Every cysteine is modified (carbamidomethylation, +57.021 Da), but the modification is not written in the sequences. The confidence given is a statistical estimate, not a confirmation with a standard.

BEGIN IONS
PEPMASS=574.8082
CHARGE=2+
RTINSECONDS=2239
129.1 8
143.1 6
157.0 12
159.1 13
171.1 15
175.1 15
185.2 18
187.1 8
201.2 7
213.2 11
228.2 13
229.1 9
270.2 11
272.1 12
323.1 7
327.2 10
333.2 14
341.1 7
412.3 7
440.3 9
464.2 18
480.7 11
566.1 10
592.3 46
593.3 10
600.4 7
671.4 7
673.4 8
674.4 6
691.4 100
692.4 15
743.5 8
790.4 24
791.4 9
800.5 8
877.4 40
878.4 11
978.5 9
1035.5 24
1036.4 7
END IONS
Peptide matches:
1) LGTSVVQMSAR	99%
Explained intensity: 74%; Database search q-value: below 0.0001
Fragment assignments: y6 691.4, y5 592.3, y8 877.4, y10 1035.5, y7 790.4, y4 464.2, y6 M+1 692.4, y1 175.1, b2 171.1, y3 333.2, y2-H2O 228.2, y1-H2O 157.0, b3 272.1, y8 M+1 878.4, y9-H2O++ 480.7, y5 M+1 593.3, y9 978.5, y7 M+1 791.4, b5-H2O 440.3, y6-H2O 673.4, y10 M+1 1036.4, b4-H2O 341.1, a2 143.1

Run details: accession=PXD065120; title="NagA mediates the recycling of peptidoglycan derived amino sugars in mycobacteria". The biological material was derived from Mycolicibacterium smegmatis. Sample details: material: whole cells; medium: Middlebrook 7H9; time: mid-exponential phase (OD600 0.8); genotype: wild type. The sample was digested using trypsin. Mass spectrometer used: Orbitrap Fusion. Expect fragment mass errors of up to 0.5 m/z.